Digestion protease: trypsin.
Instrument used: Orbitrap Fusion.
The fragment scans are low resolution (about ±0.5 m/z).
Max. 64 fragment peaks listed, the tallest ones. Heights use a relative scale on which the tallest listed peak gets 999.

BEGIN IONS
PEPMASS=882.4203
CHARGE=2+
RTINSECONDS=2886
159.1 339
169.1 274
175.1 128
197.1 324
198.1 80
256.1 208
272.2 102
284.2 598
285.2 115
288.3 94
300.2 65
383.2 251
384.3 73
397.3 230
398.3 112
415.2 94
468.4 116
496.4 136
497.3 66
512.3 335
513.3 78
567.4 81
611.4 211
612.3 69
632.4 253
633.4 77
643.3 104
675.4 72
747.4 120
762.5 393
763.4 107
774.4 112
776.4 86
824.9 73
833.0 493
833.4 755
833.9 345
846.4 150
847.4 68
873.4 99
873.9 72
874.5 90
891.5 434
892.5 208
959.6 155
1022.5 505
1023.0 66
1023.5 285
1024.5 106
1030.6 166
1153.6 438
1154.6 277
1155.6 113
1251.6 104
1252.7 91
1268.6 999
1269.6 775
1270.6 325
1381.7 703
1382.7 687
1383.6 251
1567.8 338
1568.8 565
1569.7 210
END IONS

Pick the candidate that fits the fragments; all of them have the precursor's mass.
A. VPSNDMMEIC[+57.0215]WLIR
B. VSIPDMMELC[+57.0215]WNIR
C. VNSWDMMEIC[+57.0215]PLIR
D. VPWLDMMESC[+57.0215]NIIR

Select D (VPWLDMMESC[+57.0215]NIIR). b and y ions matched to peaks: 10 for A, 9 for B, 3 for C and 16 for D.

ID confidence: 0.99
Fragment assignments: Imm-W at 159.1 | a2 at 169.1 | y1 at 175.1 | b2 at 197.1 | y2 at 288.3 | b3 at 383.2 | a4 at 468.4 | b4 at 496.4 | b5 at 611.4 | b5 iso1 at 612.3 | y5 at 675.4 | y6 at 762.5 | y6 iso1 at 763.4 | y13^2 at 833.0 | y7 at 891.5 | y7 iso1 at 892.5 | y8 at 1022.5 | y9 at 1153.6 | y9 iso1 at 1154.6 | y10-NH3 at 1251.6 | y10-NH3 iso1 at 1252.7 | y10 at 1268.6 | y10 iso1 at 1269.6 | y11 at 1381.7 | y11 iso1 at 1382.7 | y12 at 1567.8